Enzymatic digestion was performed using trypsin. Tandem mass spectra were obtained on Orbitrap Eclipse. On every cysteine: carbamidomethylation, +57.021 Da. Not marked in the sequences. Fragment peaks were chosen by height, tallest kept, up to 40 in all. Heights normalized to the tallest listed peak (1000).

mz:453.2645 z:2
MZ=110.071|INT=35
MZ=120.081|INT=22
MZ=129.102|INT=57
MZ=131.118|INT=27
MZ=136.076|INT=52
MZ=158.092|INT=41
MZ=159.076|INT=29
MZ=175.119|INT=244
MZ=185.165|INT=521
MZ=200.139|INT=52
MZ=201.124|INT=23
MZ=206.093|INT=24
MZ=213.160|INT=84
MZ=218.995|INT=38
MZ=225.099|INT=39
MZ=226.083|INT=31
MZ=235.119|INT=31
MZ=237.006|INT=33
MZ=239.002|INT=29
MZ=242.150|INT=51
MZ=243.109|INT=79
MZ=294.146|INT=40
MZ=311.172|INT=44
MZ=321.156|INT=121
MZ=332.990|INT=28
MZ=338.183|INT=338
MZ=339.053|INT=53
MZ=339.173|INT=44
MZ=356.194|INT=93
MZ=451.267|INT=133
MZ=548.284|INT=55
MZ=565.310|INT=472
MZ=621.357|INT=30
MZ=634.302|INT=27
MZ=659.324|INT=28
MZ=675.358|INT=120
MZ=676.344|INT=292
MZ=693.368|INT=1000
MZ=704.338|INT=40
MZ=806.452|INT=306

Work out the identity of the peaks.
175.119 y1 | 338.183 y2 | 451.267 y3 | 565.310 y4 | 693.368 y5 | 806.452 y6 | 213.160 b2 | 158.092 y1-NH3 | 321.156 y2-NH3 | 548.284 y4-NH3 | 676.344 y5-NH3 | 185.165 a2 | 242.150 internal LQ | 243.109 internal QN | 356.194 internal LQN | 136.076 Imm-Y

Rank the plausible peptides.
VLQNIYR
How sure: 99%